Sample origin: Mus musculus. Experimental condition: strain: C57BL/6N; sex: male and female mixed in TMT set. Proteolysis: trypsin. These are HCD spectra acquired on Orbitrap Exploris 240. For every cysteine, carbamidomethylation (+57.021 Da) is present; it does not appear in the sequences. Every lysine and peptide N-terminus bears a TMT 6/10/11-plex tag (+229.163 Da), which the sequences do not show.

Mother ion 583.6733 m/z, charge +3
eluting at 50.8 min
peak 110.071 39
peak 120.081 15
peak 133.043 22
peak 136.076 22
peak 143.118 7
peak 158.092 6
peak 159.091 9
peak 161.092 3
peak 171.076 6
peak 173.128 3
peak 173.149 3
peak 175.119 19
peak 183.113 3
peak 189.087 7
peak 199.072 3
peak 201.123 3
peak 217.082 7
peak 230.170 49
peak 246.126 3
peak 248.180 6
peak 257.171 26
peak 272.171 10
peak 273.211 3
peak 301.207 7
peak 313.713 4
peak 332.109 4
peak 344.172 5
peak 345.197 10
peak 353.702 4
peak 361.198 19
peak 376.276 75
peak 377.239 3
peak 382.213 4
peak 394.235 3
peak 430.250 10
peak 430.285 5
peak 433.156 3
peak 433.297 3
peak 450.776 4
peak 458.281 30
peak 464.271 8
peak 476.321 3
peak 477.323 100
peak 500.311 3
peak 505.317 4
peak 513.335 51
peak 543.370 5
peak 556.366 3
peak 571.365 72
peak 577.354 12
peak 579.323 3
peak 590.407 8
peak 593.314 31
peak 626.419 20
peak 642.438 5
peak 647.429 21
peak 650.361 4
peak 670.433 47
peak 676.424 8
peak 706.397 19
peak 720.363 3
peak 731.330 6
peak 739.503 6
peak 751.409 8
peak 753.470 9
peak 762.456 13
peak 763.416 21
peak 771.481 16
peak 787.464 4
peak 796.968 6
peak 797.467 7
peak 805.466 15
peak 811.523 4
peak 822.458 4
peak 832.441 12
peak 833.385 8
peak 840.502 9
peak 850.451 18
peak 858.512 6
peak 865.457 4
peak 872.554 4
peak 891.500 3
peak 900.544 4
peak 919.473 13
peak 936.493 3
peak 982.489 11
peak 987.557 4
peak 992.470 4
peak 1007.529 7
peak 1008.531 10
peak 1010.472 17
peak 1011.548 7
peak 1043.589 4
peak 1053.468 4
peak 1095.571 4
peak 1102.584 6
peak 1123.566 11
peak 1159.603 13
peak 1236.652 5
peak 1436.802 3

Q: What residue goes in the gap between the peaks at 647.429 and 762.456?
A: A gap of 115.027 fits aspartate (D), residue mass 115.027.

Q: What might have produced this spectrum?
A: DILVTSEDGITK
Confidence: very high, 99%
Runners-up: none in contention

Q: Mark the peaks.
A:
376.276,y1
477.323,y2
590.407,y3
647.429,y4
762.456,y5
891.500,y6
345.197,b1
458.281,b2
571.365,b3
670.433,b4
771.481,b5
858.512,b6
987.557,b7
1102.584,b8
1159.603,b9
753.470,b5-H2O
840.502,b6-H2O
430.285,a2
543.370,a3
642.438,a4
332.109,internal SED
433.156,internal TSED
230.170,intact tag

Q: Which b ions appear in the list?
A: b1, b2, b3, b4, b5, b6, b7, b8 and b9.

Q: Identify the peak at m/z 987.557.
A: The signal at m/z 987.557 corresponds to b7, namely the first 7 residues (DILVTSE), charge 1+.

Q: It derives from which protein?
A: Enoyl-CoA delta isomerase 3, peroxisomal (Eci3, Q78JN3), residues 63 to 74; number of other genes with the same peptide: 1.